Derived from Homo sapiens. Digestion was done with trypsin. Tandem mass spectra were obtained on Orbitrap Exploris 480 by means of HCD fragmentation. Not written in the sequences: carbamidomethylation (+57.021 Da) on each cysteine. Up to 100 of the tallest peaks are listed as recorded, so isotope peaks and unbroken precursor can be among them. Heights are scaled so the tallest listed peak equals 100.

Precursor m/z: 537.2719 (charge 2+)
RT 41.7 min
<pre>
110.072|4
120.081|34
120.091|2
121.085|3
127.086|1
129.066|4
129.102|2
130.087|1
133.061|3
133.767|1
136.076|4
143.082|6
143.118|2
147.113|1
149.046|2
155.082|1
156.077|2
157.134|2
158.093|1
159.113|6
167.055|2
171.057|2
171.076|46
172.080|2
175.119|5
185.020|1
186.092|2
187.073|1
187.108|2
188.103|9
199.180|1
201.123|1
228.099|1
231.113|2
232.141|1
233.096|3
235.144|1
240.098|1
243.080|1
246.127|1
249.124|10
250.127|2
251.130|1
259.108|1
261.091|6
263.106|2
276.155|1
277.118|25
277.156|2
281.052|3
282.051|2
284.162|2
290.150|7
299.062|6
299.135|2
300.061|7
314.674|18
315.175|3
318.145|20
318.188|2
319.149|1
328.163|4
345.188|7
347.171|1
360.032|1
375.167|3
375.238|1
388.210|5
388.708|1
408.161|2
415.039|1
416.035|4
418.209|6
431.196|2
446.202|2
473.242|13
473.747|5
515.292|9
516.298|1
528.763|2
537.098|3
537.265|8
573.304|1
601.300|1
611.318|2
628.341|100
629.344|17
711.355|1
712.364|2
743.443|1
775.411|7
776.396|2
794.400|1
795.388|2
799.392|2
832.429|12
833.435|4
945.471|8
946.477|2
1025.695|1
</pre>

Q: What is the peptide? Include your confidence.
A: GAP[Oxidation]GFP[Oxidation]GLP[Oxidation]GR
ID confidence: 90%

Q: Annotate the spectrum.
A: 120.081 = imm F; 121.085 = imm F 13C; 129.066 = b2; 143.082 = int. P[Oxidation]G-CO; 158.093 = y1-NH3; 171.076 = int. P[Oxidation]G; 172.080 = int. P[Oxidation]G 13C; 175.119 = y1; 232.141 = y2; 284.162 = int. P[Oxidation]GL; 299.135 = b4; 314.674 = y6^2; 315.175 = y6^2 13C; 318.145 = int. P[Oxidation]GF; 319.149 = int. P[Oxidation]GF 13C; 328.163 = y3-NH3; 345.188 = y3; 375.167 = int. GFP[Oxidation]G; 388.210 = y7^2; 388.708 = y7^2 13C; 418.209 = a5; 446.202 = b5; 473.242 = y9^2; 473.747 = y9^2 13C; 515.292 = y5; 516.298 = y5 13C; 528.763 = prec-NH3^2; 601.300 = int. P[Oxidation]GFP[Oxidation]GL; 611.318 = y6-NH3; 628.341 = y6; 629.344 = y6 13C; 711.355 = b8-H2O; 775.411 = y7; 832.429 = y8; 833.435 = y8 13C; 945.471 = y9; 946.477 = y9 13C

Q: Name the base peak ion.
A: At m/z 628.341 the ion is y6, which denotes the last 6 residues (PGLPGR), charge 1+.

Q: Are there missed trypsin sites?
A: None were missed.

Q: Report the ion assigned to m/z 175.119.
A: You are looking at y1 at m/z 175.119, which corresponds to the last residue (R), charge 1+.

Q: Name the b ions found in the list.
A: b2, b4 and b5.